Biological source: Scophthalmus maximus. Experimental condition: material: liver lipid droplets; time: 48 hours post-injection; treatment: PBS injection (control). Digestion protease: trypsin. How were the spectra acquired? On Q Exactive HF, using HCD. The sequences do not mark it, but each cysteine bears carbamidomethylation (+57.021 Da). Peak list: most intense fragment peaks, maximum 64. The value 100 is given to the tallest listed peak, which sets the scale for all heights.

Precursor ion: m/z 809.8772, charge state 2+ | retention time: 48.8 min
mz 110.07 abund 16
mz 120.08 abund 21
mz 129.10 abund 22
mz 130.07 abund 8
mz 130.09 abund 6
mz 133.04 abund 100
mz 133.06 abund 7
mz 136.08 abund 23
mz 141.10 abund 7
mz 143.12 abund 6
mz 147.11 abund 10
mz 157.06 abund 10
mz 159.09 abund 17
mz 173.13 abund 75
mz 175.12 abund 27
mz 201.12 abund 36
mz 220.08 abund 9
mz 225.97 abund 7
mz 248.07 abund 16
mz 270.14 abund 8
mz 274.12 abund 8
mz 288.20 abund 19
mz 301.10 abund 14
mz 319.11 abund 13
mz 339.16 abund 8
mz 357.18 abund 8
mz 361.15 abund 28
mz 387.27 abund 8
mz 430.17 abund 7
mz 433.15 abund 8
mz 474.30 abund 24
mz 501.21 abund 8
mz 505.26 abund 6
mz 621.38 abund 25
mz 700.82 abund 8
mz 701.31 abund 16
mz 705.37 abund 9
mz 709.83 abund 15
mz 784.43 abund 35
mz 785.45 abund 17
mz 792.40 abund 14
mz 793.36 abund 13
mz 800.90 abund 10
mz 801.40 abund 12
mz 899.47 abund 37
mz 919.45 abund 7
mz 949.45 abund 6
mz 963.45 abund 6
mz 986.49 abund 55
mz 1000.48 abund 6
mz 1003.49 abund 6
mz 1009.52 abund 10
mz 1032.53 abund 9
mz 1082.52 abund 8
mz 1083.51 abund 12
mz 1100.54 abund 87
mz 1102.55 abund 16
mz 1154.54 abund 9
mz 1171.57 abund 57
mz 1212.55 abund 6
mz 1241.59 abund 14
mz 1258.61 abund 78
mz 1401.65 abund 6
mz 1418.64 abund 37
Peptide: SLCSANSDYFSVLR
P(correct): 99%
Next best: none found
Elemental formula: C69H107N19O24S | Calculated monoisotopic mass: 1617.7457 Da | Cleavages seen: 12 of 13 | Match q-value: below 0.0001 | Neutral mass: 1617.740 Da
Fragment ions: Imm-F at 120.08, Imm-C(cam) at 133.04, Imm-Y at 136.08, a2+ at 173.13, y1+ at 175.12, b2+ at 201.12, CS-CO internal at 220.08, CS internal at 248.07, y2+ at 288.20, CSA-H2O internal at 301.10, CSA internal at 319.11, b3+ at 361.15, y3+ at 387.27, b4-H2O+ at 430.17, CSAN internal at 433.15, y4+ at 474.30, b5-H2O+ at 501.21, y5+ at 621.38, y12-H2O++ at 700.82, y12-NH3++ at 701.31, y12++ at 709.83, y6+ at 784.43, y7+ at 899.47, y8+ at 986.49, y9-H2O+ at 1082.52, y9-NH3+ at 1083.51, y9+ at 1100.54, y10-NH3+ at 1154.54, y10+ at 1171.57, y11-NH3+ at 1241.59, y11+ at 1258.61, y12+ at 1418.64